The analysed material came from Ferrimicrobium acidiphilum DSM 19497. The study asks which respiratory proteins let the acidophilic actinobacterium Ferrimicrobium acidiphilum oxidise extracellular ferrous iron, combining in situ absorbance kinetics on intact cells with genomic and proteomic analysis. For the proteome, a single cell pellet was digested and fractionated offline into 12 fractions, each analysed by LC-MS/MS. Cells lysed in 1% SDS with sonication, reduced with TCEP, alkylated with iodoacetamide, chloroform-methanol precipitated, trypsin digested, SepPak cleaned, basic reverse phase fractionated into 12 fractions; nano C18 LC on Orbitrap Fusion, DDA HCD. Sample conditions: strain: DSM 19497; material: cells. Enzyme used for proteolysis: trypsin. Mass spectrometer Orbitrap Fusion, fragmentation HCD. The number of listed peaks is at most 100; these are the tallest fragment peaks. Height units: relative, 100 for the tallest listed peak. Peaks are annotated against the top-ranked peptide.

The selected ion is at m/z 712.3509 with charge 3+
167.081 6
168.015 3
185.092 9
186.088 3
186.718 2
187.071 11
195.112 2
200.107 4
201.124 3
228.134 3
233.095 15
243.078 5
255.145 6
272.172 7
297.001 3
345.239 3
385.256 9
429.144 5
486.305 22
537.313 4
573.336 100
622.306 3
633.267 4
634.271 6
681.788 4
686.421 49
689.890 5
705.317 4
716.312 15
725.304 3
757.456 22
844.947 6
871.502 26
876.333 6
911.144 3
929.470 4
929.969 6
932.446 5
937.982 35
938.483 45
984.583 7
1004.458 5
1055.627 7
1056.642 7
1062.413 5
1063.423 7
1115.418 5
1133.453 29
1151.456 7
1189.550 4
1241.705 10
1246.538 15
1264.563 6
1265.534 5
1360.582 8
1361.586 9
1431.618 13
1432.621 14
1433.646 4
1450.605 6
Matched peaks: {"y2 +PR": 272.172, "y3 +L": 385.256, "y4 +T": 486.305, "y5 +S": 573.336, "y6 +L": 686.421, "y7 +A": 757.456, "y8 +N": 871.502, "y9 +L": 984.583, "y10 +A": 1055.627, "y11 +W": 1241.705, "y12++ +H": 689.890, "y14++ +YF": 844.947, "y16++ +GQ(deam)": 937.982, "b9": 1151.456, "b10 +L": 1264.563, "b16++": 932.446, "y2-NH3": 255.145, "y16-NH3++": 929.470, "b2-H2O": 243.078, "b4-H2O": 429.144, "b7-H2O": 876.333, "b8-H2O": 1062.413, "b9-H2O": 1133.453, "b10-H2O": 1246.538, "b11-H2O": 1360.582, "b12-H2O": 1431.618, "b12-NH3": 1432.621, "b12-H2O++": 716.312, "a2": 233.095, "internal NA": 186.088, "internal GQ(deam)": 187.071, "internal LS": 201.124, "internal LN": 228.134, "y16-NH3++ isotope": 929.969, "y16++ isotope": 938.483, "b8-H2O isotope": 1063.423, "b11-H2O isotope": 1361.586}
Putative IDs: {"EMGQ(deam)YFHWALNALSTLPR": "98%"}
Mods: deamidation on Q4
Share of listed intensity explained: 85%
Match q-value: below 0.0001
From protein: enoyl-CoA hydratase (echA82, A0A0D8FW71)
Observed mass: 2134.031 Da
Residues whose order the peaks leave open: E1-M2, G3-Q4, Y5-F6, P17-R18